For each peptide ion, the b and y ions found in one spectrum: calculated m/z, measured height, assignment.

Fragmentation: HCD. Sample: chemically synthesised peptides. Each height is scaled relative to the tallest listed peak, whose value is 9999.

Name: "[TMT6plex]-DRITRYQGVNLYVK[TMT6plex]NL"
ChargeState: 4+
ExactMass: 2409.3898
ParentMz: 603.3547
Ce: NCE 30
mz_values: [132.102, 246.145, 251.153, 345.197, 433.271, 440.252, 478.267, 501.298, 515.961, 565.996, 570.316, 659.875, 689.407, 702.471, 716.897, 722.425, 760.439, 773.439, 848.491, 854.970, 865.534, 904.504]
intensity_values: [666, 1999, 222, 889, 222, 444, 6664, 444, 9999, 222, 7997, 666, 222, 5331, 6220, 7997, 3332, 7553, 222, 4665, 1111, 222]
annotation: ["y1", "y2", "b2(2+)", "b1", "y5(2+)", "b9(3+)", "b10(3+)", "b2", "b11(3+)", "y12(3+)", "b12(3+)", "b9(2+)", "y15(3+)", "y4", "b10(2+)", "b14(3+)", "b15(3+)", "b11(2+)", "y12(2+)", "b12(2+)", "y5", "b13(2+)"]

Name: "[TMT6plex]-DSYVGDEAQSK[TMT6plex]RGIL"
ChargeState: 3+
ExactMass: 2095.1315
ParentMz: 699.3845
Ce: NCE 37
mz_values: [132.102, 245.186, 345.197, 408.287, 432.229, 451.803, 458.309, 515.832, 551.351, 595.292, 615.872, 673.385, 694.361, 701.896, 819.922, 832.962, 866.409, 876.478, 902.598, 995.452, 1030.657, 1066.489, 1101.694, 1194.548, 1230.737, 1402.785]
intensity_values: [400, 200, 4199, 500, 2099, 500, 600, 500, 4899, 5097, 9999, 400, 3200, 1200, 1100, 700, 6699, 3300, 900, 1999, 300, 700, 300, 200, 300, 700]
annotation: ["y1", "y2", "b1", "y5(2+)", "b2", "y6(2+)", "y4", "y7(2+)", "y8(2+)", "b3", "y9(2+)", "y10(2+)", "b4", "y11(2+)", "b11(2+)", "y13(2+)", "b6", "y14(2+)", "y6", "b7", "y7", "b8", "y8", "b9", "y9", "y11"]

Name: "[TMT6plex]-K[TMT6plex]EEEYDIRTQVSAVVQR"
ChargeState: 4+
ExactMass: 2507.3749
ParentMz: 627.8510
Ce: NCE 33
mz_values: [175.119, 358.739, 487.782, 617.340, 626.827, 628.875, 659.383, 670.030, 703.053]
intensity_values: [769, 256, 256, 256, 9740, 9999, 513, 256, 513]
annotation: ["y1", "b2(2+)", "b4(2+)", "b11(3+)", "b6(2+)", "y11(2+)", "y6", "b13(3+)", "b14(3+)"]

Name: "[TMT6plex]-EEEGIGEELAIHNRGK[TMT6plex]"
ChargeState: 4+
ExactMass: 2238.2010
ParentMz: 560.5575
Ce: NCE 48
mz_values: [280.838, 295.203, 352.224, 359.213, 376.276, 420.754, 433.297, 477.296, 488.255, 512.814, 569.356, 589.398, 617.298, 633.878, 674.319, 698.399, 703.441, 726.910, 787.404, 840.500, 844.425, 973.468, 1024.621, 1102.510]
intensity_values: [400, 200, 900, 3601, 1500, 2800, 2300, 1600, 5097, 3501, 2099, 200, 5000, 1000, 9999, 300, 300, 800, 800, 400, 1000, 400, 100, 200]
annotation: ["y5(3+)", "y3(2+)", "y4(2+)", "b1", "y1", "y5(2+)", "y2", "y6(2+)", "b2", "y7(2+)", "y8(2+)", "y3", "b3", "y9(2+)", "b4", "y10(2+)", "y4", "y11(2+)", "b5", "y5", "b6", "b7", "y7", "b8"]

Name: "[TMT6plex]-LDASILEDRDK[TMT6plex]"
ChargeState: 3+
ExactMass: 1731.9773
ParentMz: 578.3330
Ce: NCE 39
mz_values: [324.206, 343.254, 376.276, 381.719, 446.240, 458.281, 491.303, 502.782, 529.318, 559.324, 602.840, 616.350, 621.848, 638.359, 647.404, 679.362, 695.872, 729.434, 762.431, 842.518, 891.473, 971.561, 1004.557, 1086.588, 1204.673]
intensity_values: [9999, 2800, 5400, 9101, 300, 4899, 3100, 500, 1800, 600, 600, 6000, 700, 5297, 500, 1200, 2099, 3501, 200, 1200, 200, 800, 300, 700, 100]
annotation: ["y3(2+)", "b1", "y1", "y4(2+)", "y5(2+)", "b2", "y2", "y6(2+)", "b3", "y7(2+)", "y8(2+)", "b4", "b9(2+)", "y9(2+)", "y3", "b10(2+)", "y10(2+)", "b5", "y4", "b6", "y5", "b7", "y6", "b8", "y8"]

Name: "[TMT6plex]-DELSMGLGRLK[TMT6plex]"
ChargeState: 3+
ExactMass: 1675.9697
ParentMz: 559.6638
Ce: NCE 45
mz_values: [345.197, 376.276, 436.798, 474.240, 489.360, 502.318, 545.834, 587.324, 594.816, 602.376, 666.897, 674.356, 805.396, 862.418, 872.588, 1090.660]
intensity_values: [9999, 8700, 500, 6498, 4799, 500, 700, 3601, 800, 1400, 1800, 4899, 1400, 3300, 600, 700]
annotation: ["b1", "y1", "y6(2+)", "b2", "y2", "y7(2+)", "y8(2+)", "b3", "b9(2+)", "y9(2+)", "y10(2+)", "b4", "b5", "b6", "y6", "y8"]

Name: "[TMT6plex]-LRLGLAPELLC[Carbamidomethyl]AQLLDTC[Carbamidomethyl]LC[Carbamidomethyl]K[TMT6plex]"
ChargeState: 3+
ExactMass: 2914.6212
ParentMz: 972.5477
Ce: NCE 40
mz_values: [343.254, 376.276, 391.776, 427.295, 475.821, 499.355, 536.306, 540.342, 596.884, 649.390, 653.426, 733.442, 768.960, 782.545, 809.421, 832.990, 853.582, 910.469, 1003.587, 1025.496, 1079.677, 1138.580, 1192.761, 1251.664, 1305.846, 1536.913]
intensity_values: [4399, 6801, 500, 1100, 700, 400, 5600, 9999, 7797, 2199, 4499, 4599, 2500, 1100, 2099, 2900, 2099, 3601, 500, 5400, 4699, 3501, 1899, 1400, 1999, 500]
annotation: ["b1", "y1", "b5(2+)", "b6(2+)", "b7(2+)", "b2", "y2", "b8(2+)", "b9(2+)", "y3", "b10(2+)", "b11(2+)", "b12(2+)", "b5", "y4", "b13(2+)", "b6", "y5", "b16(2+)", "y6", "b8", "y7", "b9", "y8", "b10", "b12"]

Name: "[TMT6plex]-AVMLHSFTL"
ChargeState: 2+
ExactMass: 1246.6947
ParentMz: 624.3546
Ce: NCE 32
mz_values: [132.102, 233.150, 301.207, 391.233, 400.276, 434.749, 508.283, 531.316, 558.807, 604.309, 644.400, 781.459, 868.491]
intensity_values: [100, 1200, 300, 6699, 500, 9999, 1899, 2199, 2700, 400, 7499, 1700, 600]
annotation: ["y1", "y2", "b1", "b5(2+)", "b2", "b6(2+)", "b7(2+)", "b3", "b8(2+)", "y5", "b4", "b5", "b6"]

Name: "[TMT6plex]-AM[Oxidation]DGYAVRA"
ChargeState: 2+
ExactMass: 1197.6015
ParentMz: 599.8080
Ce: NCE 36
mz_values: [246.156, 301.207, 345.224, 416.262, 448.243, 555.284, 563.270, 579.325, 620.291, 636.346, 751.373, 783.354, 854.392, 898.409, 953.460]
intensity_values: [500, 2199, 300, 500, 300, 900, 1999, 200, 1000, 9999, 1300, 1400, 1200, 200, 400]
annotation: ["y2", "b1", "y3", "y4", "b2", "b8(2+)", "b3", "y5", "b4", "y6", "y7", "b5", "b6", "y8", "b7"]

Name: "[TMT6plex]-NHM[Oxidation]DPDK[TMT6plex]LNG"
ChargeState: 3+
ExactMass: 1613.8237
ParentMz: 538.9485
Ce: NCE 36
mz_values: [190.082, 241.140, 314.657, 344.213, 372.171, 436.756, 478.211, 481.272, 660.424, 743.334, 775.451, 872.504]
intensity_values: [1228, 6489, 2983, 4035, 9999, 1228, 1404, 8944, 3508, 2456, 2106, 9999]
annotation: ["y2", "b2(2+)", "b3(2+)", "b1", "b4(2+)", "y6(2+)", "b6(2+)", "b2", "y4", "b4", "y5", "y6"]

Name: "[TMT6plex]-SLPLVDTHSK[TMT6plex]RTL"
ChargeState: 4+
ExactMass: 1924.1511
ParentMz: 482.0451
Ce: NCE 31
mz_values: [317.202, 324.205, 357.887, 373.758, 396.230, 417.274, 429.252, 430.286, 485.803, 499.298, 527.339, 536.327, 593.841, 640.423, 643.375, 699.917, 739.492, 748.443, 854.518]
intensity_values: [500, 400, 1200, 100, 500, 1100, 900, 9599, 1800, 600, 400, 3701, 9999, 5000, 7499, 1500, 300, 200, 500]
annotation: ["b1", "y6(3+)", "y7(3+)", "y4(2+)", "y8(3+)", "y5(2+)", "y9(3+)", "b2", "y6(2+)", "y11(3+)", "b3", "y7(2+)", "y8(2+)", "b4", "y9(2+)", "y10(2+)", "b5", "y11(2+)", "b6"]

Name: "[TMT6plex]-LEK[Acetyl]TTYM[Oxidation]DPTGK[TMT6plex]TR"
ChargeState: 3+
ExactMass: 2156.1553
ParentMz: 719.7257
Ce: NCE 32
mz_values: [175.119, 343.254, 345.727, 444.777, 472.297, 642.402, 743.450, 844.498, 888.546, 1007.561, 1269.623]
intensity_values: [300, 300, 300, 9999, 400, 400, 300, 300, 400, 100, 300]
annotation: ["y1", "b1", "y4(2+)", "y6(2+)", "b2", "b3", "b4", "b5", "y6", "b6", "b8"]